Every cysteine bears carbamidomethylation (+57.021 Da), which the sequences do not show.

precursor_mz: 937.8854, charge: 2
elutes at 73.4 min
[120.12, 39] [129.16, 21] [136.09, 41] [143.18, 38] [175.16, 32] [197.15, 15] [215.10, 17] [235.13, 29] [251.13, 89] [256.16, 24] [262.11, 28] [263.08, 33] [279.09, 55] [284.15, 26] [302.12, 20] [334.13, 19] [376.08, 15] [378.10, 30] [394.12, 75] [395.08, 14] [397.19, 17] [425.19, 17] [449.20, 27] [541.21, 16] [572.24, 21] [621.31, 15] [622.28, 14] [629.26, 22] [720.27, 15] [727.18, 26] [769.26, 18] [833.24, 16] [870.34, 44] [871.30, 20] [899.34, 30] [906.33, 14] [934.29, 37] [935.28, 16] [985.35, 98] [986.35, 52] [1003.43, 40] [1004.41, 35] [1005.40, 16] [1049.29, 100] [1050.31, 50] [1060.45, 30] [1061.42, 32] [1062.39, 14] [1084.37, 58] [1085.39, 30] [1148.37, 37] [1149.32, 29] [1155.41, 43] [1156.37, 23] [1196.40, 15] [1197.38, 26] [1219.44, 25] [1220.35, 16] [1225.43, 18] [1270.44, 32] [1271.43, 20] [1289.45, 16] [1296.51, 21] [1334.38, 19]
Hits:
1. DYDFDAVDTNM(ox)FYSR (99%)
Modified residues: oxidation on M11; Error: +5.2 ppm; Cleavages seen: 12 of 14; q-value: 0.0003; Observed mass: 1873.756 Da
Peak identities: 120.12 is immonium F; 136.09 is immonium Y; 175.16 is y1; 251.13 is a2; 262.11 is y2; 279.09 is b2; 376.08 is b3-H2O; 394.12 is b3; 395.08 is b3 isotope; 425.19 is y3; 541.21 is b4; 572.24 is y4; 727.18 is b6; 833.24 is y6; 934.29 is y7; 935.28 is y7 isotope; 1049.29 is y8; 1050.31 is y8 isotope; 1148.37 is y9; 1149.32 is y9 isotope; 1219.44 is y10; 1220.35 is y10 isotope; 1334.38 is y11

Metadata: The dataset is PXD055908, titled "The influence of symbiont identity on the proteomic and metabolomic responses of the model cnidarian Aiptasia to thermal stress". Biological source: Exaiptasia diaphana. Recorded for this sample: material: host tissue fraction (symbionts removed). The peptides come from proteins digested with trypsin. For these measurements the instrument was Orbitrap Fusion Lumos and fragmentation was done by HCD. Fragment masses are of low resolution, good to about 0.5 m/z.